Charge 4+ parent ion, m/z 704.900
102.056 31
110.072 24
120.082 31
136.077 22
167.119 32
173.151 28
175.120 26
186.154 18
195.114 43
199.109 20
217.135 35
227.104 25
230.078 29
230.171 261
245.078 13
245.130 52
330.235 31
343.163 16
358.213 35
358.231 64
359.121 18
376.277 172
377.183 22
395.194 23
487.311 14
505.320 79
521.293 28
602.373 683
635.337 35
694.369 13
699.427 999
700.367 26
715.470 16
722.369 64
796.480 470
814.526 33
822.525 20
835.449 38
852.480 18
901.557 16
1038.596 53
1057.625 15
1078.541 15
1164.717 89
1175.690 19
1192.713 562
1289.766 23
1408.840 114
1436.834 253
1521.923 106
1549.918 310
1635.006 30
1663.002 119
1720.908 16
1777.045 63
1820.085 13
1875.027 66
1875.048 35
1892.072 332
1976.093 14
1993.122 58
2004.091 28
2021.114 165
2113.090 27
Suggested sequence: [TMT6plex]-QYNSIK[TMT6plex]PFLINDEPPPEK[TMT6plex], confident
PTMs: a TMT 6/10/11-plex tag on the N-terminus, a TMT 6/10/11-plex tag on K6 and a TMT 6/10/11-plex tag on K18; Matched intensity: 93%; Species: Cupriavidus necator
Peak labels:
  699.427 y4
  602.373 y3
  1192.713 b6
  796.480 y5
  1892.072 b12
  1549.918 b9
  230.171 cleaved tag
  1436.834 b8
  376.277 y1
  2021.114 b13
  1663.002 b10
  1408.840 a8
  1521.923 a9
  1164.717 a6
  505.320 y2
  358.231 b1
  722.369 b4
  1777.045 b11
  1993.122 a13
  245.130 int. PF
  195.114 int. PP
  835.449 b5
  358.213 int. PFL
  217.135 int. PF-28
  1875.048 b12-17
  635.337 b3
  167.119 int. PP-28
  102.056 immonium E
  330.235 a1
  120.082 immonium F
  1635.006 a10
  230.078 int. ND
  521.293 b2
  2004.091 b13-17
  700.367 int. PFLIND
  227.104 int. EP
  1289.766 b7
  136.077 immonium Y
  199.109 int. EP-28
  1175.690 b6-17
  359.121 int. NDE
  343.163 int. IND
  715.470 int. IK[TMT6plex]PF
  487.311 y2-18
  245.078 int. DE

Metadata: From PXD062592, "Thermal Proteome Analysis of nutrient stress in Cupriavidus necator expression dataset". The sample derives from Cupriavidus necator H16. Sample details: strain: H16; material: cells. Peptides were generated by digestion with trypsin. Instrument: Q Exactive. Fragments with a clear isotope pattern were recalculated as singly charged ions.